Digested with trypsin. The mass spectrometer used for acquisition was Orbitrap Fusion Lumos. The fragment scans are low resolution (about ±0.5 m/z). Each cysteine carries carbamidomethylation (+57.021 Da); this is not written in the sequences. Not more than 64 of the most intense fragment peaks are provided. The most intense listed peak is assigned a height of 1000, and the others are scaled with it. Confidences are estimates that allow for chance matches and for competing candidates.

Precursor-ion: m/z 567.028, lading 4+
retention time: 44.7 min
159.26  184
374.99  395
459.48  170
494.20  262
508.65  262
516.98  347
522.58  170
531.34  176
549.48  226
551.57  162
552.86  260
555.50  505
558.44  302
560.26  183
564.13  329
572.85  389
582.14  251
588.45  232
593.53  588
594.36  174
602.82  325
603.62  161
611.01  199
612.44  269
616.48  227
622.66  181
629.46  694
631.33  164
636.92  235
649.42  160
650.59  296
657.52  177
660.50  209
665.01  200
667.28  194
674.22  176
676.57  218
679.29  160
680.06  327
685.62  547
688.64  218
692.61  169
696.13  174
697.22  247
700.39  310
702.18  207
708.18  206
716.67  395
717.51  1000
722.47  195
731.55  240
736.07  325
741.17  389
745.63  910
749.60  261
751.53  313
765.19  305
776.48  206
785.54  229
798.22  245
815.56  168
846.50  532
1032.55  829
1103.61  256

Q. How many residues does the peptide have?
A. The peptide has 20 residues.

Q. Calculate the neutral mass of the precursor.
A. From (m/z − 1.00728) × 4 we get 2264.083 Da.

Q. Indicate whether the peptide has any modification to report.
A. No, none to report.

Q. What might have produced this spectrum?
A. TQRENFGGGNTAWEEEKLAK
Est. probability: 99%

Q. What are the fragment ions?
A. 717.51 is y6 | 745.63 is y14++ | 1032.55 is y8 | 629.46 is b5 | 846.50 is y7 | 572.85 is b11-H2O++ | 516.98 is y8++ | 602.82 is y10++ | 1103.61 is y9 | 582.14 is b11++ | 588.45 is y5 | 688.64 is y12++ | 776.48 is b6 | 159.26 is immonium W | 531.34 is b10++ | 459.48 is y4

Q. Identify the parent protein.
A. protein disulfide-isomerase (CRELD1, A0A6J0TS20), residues 58 to 77.

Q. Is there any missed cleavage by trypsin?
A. Yes, 2: after R3 and K17.

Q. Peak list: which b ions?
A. b5, b6, b10 and b11.

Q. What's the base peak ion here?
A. The peak at m/z 717.51 comes from y6, that is, the last 6 residues (EEKLAK), charge 1+.